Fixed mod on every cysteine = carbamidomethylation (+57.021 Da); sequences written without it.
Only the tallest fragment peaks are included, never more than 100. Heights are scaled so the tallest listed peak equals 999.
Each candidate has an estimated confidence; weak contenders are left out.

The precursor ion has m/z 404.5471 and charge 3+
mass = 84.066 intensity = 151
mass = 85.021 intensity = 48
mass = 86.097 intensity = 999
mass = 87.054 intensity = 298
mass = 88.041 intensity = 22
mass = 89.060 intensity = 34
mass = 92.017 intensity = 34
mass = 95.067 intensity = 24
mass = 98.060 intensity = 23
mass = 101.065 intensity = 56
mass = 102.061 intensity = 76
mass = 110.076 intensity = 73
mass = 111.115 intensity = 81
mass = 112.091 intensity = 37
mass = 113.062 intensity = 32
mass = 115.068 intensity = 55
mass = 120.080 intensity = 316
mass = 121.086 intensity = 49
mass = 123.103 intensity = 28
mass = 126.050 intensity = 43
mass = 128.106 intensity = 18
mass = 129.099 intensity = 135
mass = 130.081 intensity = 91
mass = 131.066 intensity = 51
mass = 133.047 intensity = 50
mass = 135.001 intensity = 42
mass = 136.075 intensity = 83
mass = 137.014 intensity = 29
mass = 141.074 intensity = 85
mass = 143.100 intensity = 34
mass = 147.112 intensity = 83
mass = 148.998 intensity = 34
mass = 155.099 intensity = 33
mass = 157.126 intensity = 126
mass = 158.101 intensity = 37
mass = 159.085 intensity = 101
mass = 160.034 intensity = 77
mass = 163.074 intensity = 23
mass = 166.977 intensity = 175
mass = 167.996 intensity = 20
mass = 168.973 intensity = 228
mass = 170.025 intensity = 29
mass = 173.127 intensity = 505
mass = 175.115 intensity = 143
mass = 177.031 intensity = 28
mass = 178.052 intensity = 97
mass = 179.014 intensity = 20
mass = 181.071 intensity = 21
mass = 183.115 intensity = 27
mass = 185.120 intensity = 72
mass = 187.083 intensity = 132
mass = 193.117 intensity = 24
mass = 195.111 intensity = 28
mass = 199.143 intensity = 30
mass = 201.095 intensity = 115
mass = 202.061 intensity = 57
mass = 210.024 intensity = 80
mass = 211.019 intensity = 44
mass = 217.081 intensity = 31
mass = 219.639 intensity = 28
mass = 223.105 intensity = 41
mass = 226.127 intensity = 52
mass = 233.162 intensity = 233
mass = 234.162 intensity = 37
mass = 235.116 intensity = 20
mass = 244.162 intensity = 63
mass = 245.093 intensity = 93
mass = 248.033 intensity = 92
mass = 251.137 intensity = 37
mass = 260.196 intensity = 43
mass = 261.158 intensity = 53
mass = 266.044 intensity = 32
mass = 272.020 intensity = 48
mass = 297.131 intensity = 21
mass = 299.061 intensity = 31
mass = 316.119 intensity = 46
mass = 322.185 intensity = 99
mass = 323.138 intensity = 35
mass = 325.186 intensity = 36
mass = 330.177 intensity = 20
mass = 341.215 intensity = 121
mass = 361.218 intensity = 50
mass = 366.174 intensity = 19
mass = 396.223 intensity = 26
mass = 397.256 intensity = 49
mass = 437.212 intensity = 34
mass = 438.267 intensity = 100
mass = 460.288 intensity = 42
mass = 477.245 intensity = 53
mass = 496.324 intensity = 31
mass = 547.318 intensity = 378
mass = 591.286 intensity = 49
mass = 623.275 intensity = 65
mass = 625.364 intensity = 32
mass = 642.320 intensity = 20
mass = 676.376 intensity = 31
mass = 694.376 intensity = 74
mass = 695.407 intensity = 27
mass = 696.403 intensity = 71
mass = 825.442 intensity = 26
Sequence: SLADEAEVHLK
Match probability: 99%
Molecular formula: C52H86N14O19; Precursor mass error: +0.1 ppm; Intensity explained: 25%; Source protein: Growth arrest-specific protein 7 (Gas7, Q60780); Residues: 226-236; Protein's organism: Mus musculus; Observed mass: 1210.619 Da
Fragment annotation: 86.097 is immonium L/I, 147.112 is y1, 173.127 is a2, 183.115 is b2-H2O, 244.162 is a3, 260.196 is y2, 366.174 is internal-EVH, 397.256 is y3, 437.212 is internal-AEVH, 496.324 is y4, 625.364 is y5, 696.403 is y6, 825.442 is y7

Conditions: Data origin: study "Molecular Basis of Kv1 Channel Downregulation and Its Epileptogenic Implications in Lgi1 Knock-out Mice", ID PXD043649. The sample was taken from Mus musculus. Experimental condition: extract: anti-Kv1.2 immunoprecipitate (CHAPS-solubilised). The protease used was trypsin. Spectra from Q Exactive.